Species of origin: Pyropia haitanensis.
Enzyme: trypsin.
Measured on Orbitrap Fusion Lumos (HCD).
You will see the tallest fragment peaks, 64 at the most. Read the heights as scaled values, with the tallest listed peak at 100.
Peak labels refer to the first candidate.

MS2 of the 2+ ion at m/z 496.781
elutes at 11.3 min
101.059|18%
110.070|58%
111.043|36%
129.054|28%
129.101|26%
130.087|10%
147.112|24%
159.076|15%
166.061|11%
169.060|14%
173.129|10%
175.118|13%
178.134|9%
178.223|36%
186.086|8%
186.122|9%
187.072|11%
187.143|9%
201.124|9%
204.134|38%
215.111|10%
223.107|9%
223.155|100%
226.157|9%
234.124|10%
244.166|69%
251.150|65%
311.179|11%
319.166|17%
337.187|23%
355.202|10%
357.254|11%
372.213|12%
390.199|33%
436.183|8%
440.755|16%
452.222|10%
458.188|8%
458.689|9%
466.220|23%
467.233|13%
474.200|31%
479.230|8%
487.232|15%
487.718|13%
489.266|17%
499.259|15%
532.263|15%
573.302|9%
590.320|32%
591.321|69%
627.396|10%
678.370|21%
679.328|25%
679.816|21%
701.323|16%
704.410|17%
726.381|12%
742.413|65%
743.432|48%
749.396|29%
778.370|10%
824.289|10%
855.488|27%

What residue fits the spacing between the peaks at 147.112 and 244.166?
Subtraction gives 97.054, which matches the residue mass of proline (P) (97.053).

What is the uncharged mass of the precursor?
Multiplying (m/z − 1.00728) by 2 gives a neutral mass of 991.547 Da.

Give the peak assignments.
a2 223.155; y2 244.166; b2 251.150; y8 742.413; imm H 110.070; b8 749.396; y9 855.488; y1-H2O 129.101; y1 147.112; b7 678.370; y4-NH3 355.202; y1-NH3 130.087; y2-H2O 226.157

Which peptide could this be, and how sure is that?
* HIN[Deamidated]ALAGAPK: fairly high

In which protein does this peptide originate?
Uncharacterized protein (I4F81_000164, A0ACC3BJ79, Pyropia yezoensis), residues 143 to 152.